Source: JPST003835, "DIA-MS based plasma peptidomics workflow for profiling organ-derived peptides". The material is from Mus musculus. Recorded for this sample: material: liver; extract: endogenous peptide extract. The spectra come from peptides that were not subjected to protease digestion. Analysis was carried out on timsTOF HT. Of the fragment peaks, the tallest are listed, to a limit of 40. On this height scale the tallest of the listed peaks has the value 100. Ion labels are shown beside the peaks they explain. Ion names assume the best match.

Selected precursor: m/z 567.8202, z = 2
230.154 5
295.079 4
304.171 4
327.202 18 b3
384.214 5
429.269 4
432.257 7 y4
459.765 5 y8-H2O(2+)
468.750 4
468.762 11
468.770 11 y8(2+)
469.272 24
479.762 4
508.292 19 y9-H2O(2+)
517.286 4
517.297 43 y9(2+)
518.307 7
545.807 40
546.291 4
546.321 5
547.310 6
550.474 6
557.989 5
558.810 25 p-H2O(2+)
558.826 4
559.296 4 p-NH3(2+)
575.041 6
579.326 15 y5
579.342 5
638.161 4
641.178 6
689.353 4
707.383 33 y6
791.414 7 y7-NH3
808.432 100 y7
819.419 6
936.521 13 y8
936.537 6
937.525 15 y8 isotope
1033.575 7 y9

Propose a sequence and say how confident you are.
TPKTQFSGLR, probability 99%

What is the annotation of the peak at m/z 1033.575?
m/z: 1033.575 | Ion: y9 | Description: the last 9 residues (PKTQFSGLR), charge 1+

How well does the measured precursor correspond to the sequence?
The theoretical value, m/z 567.8169, yields a relative error of +5.8 ppm.

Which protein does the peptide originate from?
Lysosomal alpha-mannosidase (Man2b1, O09159), residues 885 to 894.

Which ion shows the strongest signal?
Peak m/z 808.432 -> y7: the last 7 residues (TQFSGLR), charge 1+.